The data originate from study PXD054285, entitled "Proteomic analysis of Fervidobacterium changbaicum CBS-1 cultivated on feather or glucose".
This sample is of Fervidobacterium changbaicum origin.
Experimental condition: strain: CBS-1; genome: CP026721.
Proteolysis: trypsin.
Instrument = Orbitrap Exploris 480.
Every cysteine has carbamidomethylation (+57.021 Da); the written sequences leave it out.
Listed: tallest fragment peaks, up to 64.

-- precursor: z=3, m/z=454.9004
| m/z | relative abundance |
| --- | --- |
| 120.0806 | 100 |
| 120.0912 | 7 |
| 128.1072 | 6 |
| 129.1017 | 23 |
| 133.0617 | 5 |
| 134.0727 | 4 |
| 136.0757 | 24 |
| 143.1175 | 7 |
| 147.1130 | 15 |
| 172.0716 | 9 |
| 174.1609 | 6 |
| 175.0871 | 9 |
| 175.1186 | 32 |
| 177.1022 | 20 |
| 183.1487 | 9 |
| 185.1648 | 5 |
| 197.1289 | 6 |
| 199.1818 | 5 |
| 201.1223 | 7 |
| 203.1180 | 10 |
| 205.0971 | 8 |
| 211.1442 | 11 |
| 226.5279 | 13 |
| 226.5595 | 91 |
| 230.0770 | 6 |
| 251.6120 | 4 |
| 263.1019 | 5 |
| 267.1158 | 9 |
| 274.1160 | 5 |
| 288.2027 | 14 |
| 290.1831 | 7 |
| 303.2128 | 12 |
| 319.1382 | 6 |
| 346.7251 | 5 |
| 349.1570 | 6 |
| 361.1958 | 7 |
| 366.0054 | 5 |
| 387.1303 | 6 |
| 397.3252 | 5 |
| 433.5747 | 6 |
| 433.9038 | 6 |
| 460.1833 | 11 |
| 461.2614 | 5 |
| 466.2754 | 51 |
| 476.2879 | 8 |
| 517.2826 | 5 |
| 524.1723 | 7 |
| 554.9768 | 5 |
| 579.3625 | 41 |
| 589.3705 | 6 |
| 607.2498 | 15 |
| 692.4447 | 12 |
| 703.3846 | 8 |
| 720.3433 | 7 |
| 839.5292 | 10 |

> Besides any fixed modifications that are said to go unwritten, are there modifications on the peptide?
Yes, it is modified: oxidation on M1.

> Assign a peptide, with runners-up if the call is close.
M(+15.99)FNDFLLYKR
Probability: 99%

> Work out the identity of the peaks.
immonium F at 120.0806 | immonium Y at 136.0757 | y1 at 175.1186 | int(ND) at 230.0770 | int(DF) at 263.1019 | a2 at 267.1158 | y4^2 at 290.1831 | y2 at 303.2128 | y5^2 at 346.7251 | b4-CH4SO at 460.1833 | y3 at 466.2754 | y4 at 579.3625 | b5-CH4SO at 607.2498 | y5 at 692.4447

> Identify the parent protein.
Glycosyl transferase family 1 domain-containing protein (CBS1_08505, A0ABX5QTI8), residues 128 to 137.

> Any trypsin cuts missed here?
Uncut after K9; total 1.